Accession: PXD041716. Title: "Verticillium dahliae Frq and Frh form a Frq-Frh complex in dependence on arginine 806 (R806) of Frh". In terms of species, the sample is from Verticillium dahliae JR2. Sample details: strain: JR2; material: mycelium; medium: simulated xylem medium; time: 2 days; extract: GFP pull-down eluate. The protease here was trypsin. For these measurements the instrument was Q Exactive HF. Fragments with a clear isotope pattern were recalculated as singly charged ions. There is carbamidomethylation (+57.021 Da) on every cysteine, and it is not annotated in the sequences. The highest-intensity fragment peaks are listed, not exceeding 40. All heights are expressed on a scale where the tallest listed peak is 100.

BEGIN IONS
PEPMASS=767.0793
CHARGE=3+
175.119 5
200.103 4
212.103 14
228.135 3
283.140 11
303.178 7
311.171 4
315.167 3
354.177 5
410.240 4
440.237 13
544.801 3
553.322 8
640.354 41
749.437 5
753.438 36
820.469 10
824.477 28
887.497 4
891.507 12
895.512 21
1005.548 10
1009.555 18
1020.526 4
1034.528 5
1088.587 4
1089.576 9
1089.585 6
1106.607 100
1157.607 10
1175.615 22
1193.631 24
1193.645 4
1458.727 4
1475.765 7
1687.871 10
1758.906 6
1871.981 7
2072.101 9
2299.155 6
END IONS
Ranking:
1) GAVSLLAHAANTSPNAALSLHQR	0.99
Modifications: none | Formula: C98H163N33O31 | Error: -1.4 ppm | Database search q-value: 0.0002 | Residues the ladder does not order: G1-V3
Peak annotations:
* 175.119 = y1
* 212.103 = internal PN
* 228.135 = b3
* 283.140 = internal PNA
* 303.178 = y2
* 315.167 = b4
* 354.177 = internal PNAA
* 410.240 = b5-H2O
* 440.237 = y3
* 544.801 = b12-H2O++
* 553.322 = y4
* 640.354 = y5
* 749.437 = b8
* 753.438 = y6
* 820.469 = b9
* 824.477 = y7
* 891.507 = b10
* 895.512 = y8
* 1005.548 = b11
* 1009.555 = y9
* 1088.587 = b12-H2O
* 1089.576 = b12-NH3
* 1106.607 = b12
* 1175.615 = b13-H2O
* 1193.631 = b13
* 1193.645 = y11
* 1458.727 = b16-NH3
* 1475.765 = b16
* 1687.871 = y16
* 1758.906 = y17
* 1871.981 = y18
* 2072.101 = y20